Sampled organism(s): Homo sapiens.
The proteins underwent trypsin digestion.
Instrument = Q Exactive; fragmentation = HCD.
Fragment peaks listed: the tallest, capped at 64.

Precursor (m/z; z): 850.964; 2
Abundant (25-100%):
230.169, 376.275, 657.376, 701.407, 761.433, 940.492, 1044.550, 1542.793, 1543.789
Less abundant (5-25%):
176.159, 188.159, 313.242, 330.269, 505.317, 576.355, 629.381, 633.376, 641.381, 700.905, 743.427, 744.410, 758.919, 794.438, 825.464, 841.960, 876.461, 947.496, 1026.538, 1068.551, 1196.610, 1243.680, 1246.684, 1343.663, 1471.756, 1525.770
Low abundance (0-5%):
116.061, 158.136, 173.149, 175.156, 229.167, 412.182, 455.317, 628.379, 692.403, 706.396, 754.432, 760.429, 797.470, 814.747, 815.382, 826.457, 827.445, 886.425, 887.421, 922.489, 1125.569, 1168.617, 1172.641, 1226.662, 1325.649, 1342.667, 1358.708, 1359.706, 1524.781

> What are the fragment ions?
376.28 -> y1 +K(+229.16); 505.32 -> y2 +E; 576.36 -> y3 +A; 633.38 -> y4 +G; 761.43 -> y5 +Q; 876.46 -> y6 +D; 947.50 -> y7 +A; 1044.55 -> y8 +P; 701.41 -> y9^2 +K(+229.16); 758.92 -> y10^2 +D; 794.44 -> y11^2 +A; 657.38 -> b4; 754.43 -> b5 +P; 825.46 -> b6 +A; 940.49 -> b7 +D; 1068.55 -> b8 +Q; 1125.57 -> b9 +G; 1196.61 -> b10 +A; 1325.65 -> b11 +E; 743.43 -> y5-H2O; 744.41 -> y5-NH3; 1026.54 -> y8-H2O; 692.40 -> y9-H2O^2; 922.49 -> b7-H2O; 629.38 -> a4; 797.47 -> a6; 1168.62 -> a10; 841.96 -> p-H2O^2; 412.18 -> internal PADQ; 455.32 -> internal K(+229.16)P; 641.38 -> internal ADK(+229.16)P; 230.17 -> whole tag

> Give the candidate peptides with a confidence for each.
- (+42.01)-AADK(+229.16)PADQGAEK(+229.16), secure, 99%

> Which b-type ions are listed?
b4, b5, b6, b7, b8, b9, b10 and b11.

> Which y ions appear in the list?
y1, y2, y3, y4, y5, y6, y7, y8, y9, y10 and y11.

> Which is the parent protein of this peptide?
CCR4-NOT transcription complex subunit 10 (CNOT10, Q9H9A5), residues 2 to 13.